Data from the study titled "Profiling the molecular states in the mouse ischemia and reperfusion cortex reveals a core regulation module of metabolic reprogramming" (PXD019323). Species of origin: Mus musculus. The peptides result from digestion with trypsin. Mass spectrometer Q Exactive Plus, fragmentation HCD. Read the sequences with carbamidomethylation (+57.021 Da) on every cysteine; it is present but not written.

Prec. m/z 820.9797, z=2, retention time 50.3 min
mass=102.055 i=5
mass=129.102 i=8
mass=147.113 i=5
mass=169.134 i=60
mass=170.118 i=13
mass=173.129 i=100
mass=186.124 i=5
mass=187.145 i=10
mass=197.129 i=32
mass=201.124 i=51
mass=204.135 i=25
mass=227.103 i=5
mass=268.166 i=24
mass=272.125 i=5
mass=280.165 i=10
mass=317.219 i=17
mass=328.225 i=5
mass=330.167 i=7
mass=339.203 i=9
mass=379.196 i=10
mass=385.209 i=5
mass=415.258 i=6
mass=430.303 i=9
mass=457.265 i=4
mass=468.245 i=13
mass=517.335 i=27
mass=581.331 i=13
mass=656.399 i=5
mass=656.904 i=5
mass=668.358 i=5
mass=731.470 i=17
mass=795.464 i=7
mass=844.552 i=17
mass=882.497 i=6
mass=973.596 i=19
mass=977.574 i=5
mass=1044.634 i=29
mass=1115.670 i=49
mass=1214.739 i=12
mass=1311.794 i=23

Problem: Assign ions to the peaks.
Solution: 147.113: y1, 204.135: y2, 317.219: y3, 430.303: y4, 517.335: y5, 731.470: y6, 844.552: y7, 973.596: y8, 1044.634: y9, 1115.670: y10, 1214.739: y11, 1311.794: y12, 656.399: y12^2, 201.124: b2, 330.167: b3, 668.358: b7, 129.102: y1-18, 186.124: y2-18, 173.129: a2, 169.134: internal-PV-28, 197.129: internal-PV, 227.103: internal-EP, 268.166: internal-PVA, 272.125: internal-AAE, 328.225: internal-LK[hydroxyisobutyryl], 339.203: internal-PVAA, 385.209: internal-AAEL, 415.258: internal-LK[hydroxyisobutyryl]S, 457.265: internal-ELK[hydroxyisobutyryl], 468.245: internal-PVAAE, 581.331: internal-PVAAEL, 102.055: imm. E, 656.904: y12^2 13C

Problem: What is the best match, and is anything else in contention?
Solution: SLEPVAAELK[hydroxyisobutyryl]SLLGK, 0.90